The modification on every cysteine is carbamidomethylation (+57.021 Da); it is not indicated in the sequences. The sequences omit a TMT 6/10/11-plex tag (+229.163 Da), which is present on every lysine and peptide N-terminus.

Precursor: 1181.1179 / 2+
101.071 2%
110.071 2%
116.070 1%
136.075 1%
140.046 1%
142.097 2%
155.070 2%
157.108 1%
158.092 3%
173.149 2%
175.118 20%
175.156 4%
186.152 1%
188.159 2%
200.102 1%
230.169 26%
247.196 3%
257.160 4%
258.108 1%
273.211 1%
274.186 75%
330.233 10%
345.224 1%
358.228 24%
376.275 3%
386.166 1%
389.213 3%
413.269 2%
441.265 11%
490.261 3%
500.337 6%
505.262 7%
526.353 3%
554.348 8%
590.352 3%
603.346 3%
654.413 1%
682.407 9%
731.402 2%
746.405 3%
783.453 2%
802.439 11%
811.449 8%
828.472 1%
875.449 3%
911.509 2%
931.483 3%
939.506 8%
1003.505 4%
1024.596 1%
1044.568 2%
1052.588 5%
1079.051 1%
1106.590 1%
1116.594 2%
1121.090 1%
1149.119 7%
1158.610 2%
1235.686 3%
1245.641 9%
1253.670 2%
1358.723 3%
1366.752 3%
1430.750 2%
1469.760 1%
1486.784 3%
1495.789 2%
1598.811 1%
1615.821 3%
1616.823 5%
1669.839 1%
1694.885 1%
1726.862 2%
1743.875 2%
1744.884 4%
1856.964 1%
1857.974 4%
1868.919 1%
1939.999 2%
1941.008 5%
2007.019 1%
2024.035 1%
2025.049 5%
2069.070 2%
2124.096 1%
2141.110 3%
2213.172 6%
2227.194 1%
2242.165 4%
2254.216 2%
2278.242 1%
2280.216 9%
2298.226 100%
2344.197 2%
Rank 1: QM(+15.99)IQEQISNLEAQITDVR
Match confidence: near certain, 99%
PTMs: oxidation on M2
Molecular formula: C96[13C]4H170N27[15N]O35S
Precursor mass error: +0.2 ppm
Explained intensity: 60%
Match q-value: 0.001
From protein: Keratin, type I cytoskeletal 9 (KRT9, P35527)
Protein positions: 410-427
Cleavage: one end was not made by the enzyme
Interpreted peaks:
175.118	y1+
274.186	y2+
389.213	y3+
490.261	y4+
603.346	y5+
731.402	y6+
802.439	y7+
931.483	y8+
1044.568	y9+
1158.610	y10+
1245.641	y11+
1358.723	y12+
1486.784	y13+
1615.821	y14+
1743.875	y15+
1856.964	y16+
358.228	b1+
505.262	b2+
746.405	b4+
875.449	b5+
1003.505	b6+
1116.594	b7+
1430.750	b10+
157.108	y1-H2O+
158.092	y1-NH3+
257.160	y2-NH3+
1469.760	y13-NH3+
1598.811	y14-NH3+
1726.862	y15-NH3+
1939.999	y17-CH4SO+
441.265	b2-CH4SO+
554.348	b3-CH4SO+
682.407	b4-CH4SO+
811.449	b5-CH4SO+
939.506	b6-CH4SO+
1052.588	b7-CH4SO+
1253.670	b9-CH4SO+
1366.752	b10-CH4SO+
1495.789	b11-CH4SO+
1694.885	b13-CH4SO+
2024.035	b16-CH4SO+
330.233	a1+
590.352	a3+
1149.119	prec-CH4SO++
200.102	internal-AQ
258.108	internal-QE
386.166	internal-QEQ
101.071	Imm-Q
230.169	cleaved tag
1744.884	y15+ iso1

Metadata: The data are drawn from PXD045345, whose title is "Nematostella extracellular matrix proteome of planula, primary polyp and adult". The sample under study is from Nematostella vectensis. Sample details: material: decellularized mesoglea (extracellular matrix). Enzymatic digestion was performed using trypsin. Acquisition instrument: Q Exactive.